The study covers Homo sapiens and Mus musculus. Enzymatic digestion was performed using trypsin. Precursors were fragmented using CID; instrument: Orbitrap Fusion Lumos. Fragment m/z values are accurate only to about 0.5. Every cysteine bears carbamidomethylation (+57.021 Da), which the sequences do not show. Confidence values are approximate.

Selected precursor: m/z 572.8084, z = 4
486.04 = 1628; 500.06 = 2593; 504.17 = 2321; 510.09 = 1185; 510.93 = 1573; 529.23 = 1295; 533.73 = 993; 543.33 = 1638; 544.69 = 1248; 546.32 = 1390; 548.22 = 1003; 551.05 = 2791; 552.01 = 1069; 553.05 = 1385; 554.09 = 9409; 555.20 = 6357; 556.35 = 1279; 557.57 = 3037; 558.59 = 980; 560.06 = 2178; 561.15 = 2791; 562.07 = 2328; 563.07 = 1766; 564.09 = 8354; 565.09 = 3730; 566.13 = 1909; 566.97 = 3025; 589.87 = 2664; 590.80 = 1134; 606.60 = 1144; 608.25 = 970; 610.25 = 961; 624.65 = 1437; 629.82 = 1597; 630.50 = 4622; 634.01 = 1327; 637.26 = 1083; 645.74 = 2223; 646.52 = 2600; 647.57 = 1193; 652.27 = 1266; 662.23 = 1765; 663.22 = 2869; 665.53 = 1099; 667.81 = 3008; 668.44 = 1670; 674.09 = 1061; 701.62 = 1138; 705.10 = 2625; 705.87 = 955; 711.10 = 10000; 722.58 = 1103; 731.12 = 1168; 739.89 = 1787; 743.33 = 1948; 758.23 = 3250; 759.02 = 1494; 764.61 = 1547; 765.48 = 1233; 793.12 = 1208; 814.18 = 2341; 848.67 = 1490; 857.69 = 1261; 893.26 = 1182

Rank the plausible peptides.
1. ASELARAEGIPRIYVSANSGAR: very strong, 99%

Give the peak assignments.
504.17 -> y(5), 662.23 -> y(7), 667.81 -> y(19)+++, 711.10 -> y(20)+++, 731.12 -> y(14)++, 764.61 -> b(14)++, 814.18 -> b(15)++, 857.69 -> b(16)++, 893.26 -> b(17)++

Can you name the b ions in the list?
b14, b15, b16 and b17.

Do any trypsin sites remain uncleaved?
2 missed: after R6 and R12.

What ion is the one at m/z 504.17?
The m/z 504.17 peak is y(5), meaning the last 5 residues (NSGAR), charge 1+.